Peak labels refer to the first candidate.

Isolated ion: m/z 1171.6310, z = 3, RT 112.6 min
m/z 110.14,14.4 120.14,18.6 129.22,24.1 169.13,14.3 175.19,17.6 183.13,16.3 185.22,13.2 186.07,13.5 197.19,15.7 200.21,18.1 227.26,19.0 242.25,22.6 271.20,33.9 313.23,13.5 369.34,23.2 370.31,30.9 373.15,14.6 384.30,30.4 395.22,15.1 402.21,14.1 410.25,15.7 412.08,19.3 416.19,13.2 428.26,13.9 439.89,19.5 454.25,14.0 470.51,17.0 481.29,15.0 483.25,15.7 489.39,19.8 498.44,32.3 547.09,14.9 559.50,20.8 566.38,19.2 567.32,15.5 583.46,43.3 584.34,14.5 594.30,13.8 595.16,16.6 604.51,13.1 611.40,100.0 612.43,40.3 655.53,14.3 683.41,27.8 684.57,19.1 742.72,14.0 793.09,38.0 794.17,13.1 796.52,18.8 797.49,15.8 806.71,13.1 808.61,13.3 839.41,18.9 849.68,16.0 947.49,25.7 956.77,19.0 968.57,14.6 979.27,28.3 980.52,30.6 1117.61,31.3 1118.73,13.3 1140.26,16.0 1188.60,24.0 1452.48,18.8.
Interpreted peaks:
ion	m/z
imm. H	110.14
imm. F	120.14
y1	175.19
a2	200.21
a3	271.20
b4	370.31
y3-H2O	384.30
y3	402.21
b5-NH3	481.29
y4	489.39
b5	498.44
y10++	559.50
a6	583.46
b6-NH3	594.30
y11++	595.16
b6	611.40
b6 iso1	612.43
y6	683.41
y15++	793.09
y7	796.52
y24+++	849.68
y28+++	968.57
y19++	979.27
y9	980.52
y10	1117.61
y10 iso1	1118.73
y11	1188.60
Likeliest peptide: KVAAQIPN[+0.9840]GSTLFIDIGTTPEAVAHALLGHSNLR
Confidence in the match: tentative, 60%
Measured neutral mass: 3511.871 Da

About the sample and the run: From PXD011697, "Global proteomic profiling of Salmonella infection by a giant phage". Sample conditions: organism: Salmonella enterica serovar Typhimurium; material: cells; medium: M9CA medium with glucose. The sample was digested using trypsin. The mass spectrometer was Orbitrap Fusion Lumos. Expect fragment mass errors of up to 0.5 m/z.